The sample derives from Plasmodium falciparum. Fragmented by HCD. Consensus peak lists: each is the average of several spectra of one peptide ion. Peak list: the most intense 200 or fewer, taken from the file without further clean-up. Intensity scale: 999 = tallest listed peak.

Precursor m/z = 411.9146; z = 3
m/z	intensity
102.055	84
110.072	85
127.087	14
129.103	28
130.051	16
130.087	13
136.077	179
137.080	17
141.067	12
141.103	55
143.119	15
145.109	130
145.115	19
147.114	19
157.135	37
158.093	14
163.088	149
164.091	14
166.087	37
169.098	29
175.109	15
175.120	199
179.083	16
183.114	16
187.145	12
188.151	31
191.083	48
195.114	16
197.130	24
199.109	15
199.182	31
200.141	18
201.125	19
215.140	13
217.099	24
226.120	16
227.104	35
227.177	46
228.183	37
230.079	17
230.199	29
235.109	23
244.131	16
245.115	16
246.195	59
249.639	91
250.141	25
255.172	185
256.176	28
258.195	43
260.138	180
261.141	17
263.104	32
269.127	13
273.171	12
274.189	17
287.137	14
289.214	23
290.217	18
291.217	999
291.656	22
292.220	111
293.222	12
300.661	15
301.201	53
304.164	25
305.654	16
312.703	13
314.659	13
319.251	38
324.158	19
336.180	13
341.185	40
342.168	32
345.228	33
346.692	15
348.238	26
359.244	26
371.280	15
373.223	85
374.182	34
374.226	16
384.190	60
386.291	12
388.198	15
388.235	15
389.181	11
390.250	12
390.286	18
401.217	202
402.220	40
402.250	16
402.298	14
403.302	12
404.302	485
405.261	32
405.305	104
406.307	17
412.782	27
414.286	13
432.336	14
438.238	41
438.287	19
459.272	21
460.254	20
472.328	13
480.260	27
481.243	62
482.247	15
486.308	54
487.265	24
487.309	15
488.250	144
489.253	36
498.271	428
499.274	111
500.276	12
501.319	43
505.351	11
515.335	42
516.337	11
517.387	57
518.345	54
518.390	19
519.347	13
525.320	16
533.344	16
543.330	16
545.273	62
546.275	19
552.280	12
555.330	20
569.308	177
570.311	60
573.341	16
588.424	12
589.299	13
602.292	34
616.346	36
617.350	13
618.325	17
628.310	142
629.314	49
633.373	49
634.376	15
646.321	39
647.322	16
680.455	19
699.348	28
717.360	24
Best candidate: [iTRAQ4plex]-DIDGTALLK[iTRAQ4plex]
Confidence: 99%
Next best: none found
Molecular formula: C49[13C]6H96N12[15N]2O17; Theoretical neutral mass: 1232.7220 Da; Cleavages seen: 8 of 8; Residues the ladder does not order: none
Explained peaks: 291.217 = y1, 404.302 = y2, 517.387 = y3, 588.424 = y4, 260.138 = b1, 373.223 = b2, 488.250 = b3, 545.273 = b4, 646.321 = b5, 717.360 = b6, 274.189 = y1-NH3, 386.291 = y2-H2O, 628.310 = b5-H2O, 699.348 = b6-H2O, 460.254 = a3, 618.325 = a5, 145.109 = cleaved tag, 261.141 = b1 isotope, 292.220 = y1 isotope, 293.222 = y1 2nd isotope, 374.226 = b2 isotope, 405.305 = y2 isotope, 406.307 = y2 2nd isotope, 489.253 = b3 isotope, 518.390 = y3 isotope, 546.275 = b4 isotope, 629.314 = b5-H2O isotope, 647.322 = b5 isotope